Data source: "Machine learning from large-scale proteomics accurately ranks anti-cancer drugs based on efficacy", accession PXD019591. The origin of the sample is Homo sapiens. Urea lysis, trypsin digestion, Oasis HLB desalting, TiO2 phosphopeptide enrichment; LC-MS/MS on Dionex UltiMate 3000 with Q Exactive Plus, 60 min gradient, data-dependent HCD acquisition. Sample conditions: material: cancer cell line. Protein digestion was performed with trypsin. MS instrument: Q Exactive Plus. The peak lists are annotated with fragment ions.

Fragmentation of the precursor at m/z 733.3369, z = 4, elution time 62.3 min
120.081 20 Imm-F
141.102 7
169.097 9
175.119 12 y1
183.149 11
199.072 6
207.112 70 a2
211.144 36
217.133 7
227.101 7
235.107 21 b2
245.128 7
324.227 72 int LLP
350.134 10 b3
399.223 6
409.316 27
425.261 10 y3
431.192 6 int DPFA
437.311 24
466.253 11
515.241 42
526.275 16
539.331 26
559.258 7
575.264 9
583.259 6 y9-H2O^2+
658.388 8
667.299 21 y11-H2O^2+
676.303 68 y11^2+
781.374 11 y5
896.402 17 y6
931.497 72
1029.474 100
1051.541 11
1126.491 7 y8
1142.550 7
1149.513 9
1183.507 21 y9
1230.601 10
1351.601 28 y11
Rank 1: SFDPFADASKGDDLLPAGTEDY(+79.97)IHIR (confidence 90%)
Modifications: phosphorylation on Y22; Molecular formula: C127H189N32O46P; Monoisotopic mass: 2929.3171 Da; Precursor error: +0.5 ppm; Bond coverage: 9 of 25; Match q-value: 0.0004; Peptide ends: one end was not made by the enzyme